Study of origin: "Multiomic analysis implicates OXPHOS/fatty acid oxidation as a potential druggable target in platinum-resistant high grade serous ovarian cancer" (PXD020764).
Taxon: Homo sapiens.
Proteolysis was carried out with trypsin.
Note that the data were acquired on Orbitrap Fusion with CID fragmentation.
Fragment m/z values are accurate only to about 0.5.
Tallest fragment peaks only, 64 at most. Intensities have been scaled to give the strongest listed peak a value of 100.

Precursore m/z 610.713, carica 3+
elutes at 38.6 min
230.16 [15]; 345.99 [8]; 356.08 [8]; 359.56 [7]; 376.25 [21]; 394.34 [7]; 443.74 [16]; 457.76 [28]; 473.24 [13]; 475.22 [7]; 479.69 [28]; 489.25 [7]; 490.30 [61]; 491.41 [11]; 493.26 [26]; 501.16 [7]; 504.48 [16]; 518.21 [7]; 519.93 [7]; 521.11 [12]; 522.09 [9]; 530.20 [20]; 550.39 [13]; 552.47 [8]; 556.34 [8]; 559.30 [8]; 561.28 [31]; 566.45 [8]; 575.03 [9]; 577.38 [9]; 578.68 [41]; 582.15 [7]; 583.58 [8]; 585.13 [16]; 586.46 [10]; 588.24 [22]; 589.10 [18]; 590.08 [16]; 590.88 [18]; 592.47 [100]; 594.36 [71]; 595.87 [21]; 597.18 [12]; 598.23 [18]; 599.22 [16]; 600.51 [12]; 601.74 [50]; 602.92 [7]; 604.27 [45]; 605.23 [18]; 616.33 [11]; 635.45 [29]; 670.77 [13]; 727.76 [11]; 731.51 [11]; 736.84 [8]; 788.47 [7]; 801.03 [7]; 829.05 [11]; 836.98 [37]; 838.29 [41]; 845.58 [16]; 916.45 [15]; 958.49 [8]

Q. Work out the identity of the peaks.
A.
376.25 y1+ +K[TMT6plex]
490.30 y2+ +N
561.28 y3+ +A
731.51 y4+ +K[Acetyl]
788.47 y5+ +G
845.58 y6+ +G
916.45 y7+ +A
457.76 b4++
493.26 b5++ +A
550.39 b7++ +GG
635.45 b8++ +K[Acetyl]
670.77 b9++ +A
473.24 y2-NH3+
559.30 a1+
491.41 y2+ iso1

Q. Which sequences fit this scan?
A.
#1 [TMT6plex]-K[TMT6plex]MPVAGGK[Acetyl]ANK[TMT6plex]: 99%

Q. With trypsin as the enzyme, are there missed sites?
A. The sequence shows 1: after K1.

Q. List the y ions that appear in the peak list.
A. y1, y2, y3, y4, y5, y6 and y7.

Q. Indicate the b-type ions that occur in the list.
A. b4, b5, b7, b8 and b9.